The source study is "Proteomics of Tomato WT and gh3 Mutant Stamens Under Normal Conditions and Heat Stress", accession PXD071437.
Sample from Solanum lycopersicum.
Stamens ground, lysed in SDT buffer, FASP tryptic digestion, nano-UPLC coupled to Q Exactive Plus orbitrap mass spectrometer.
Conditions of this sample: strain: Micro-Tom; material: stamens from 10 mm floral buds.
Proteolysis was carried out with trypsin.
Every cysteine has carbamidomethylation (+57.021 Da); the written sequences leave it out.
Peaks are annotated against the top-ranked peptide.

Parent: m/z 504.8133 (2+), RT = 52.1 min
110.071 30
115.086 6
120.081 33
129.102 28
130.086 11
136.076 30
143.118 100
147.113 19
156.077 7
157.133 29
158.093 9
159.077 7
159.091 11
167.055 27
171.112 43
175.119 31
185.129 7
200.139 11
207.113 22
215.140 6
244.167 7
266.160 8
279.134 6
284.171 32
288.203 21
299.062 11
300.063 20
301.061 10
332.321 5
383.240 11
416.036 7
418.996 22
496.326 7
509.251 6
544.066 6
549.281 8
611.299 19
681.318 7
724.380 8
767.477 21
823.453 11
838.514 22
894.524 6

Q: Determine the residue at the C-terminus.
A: The residue is lysine (K).

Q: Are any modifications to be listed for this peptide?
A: None.

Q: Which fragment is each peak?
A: 147.113 y1, 284.171 y2, 383.240 y3, 496.326 y4, 767.477 y7, 838.514 y8, 171.112 b2, 129.102 y1-H2O, 130.086 y1-NH3, 266.160 y2-H2O, 143.118 a2, 110.071 imm. H

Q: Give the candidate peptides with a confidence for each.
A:
1) GLAGTLLVHK, very high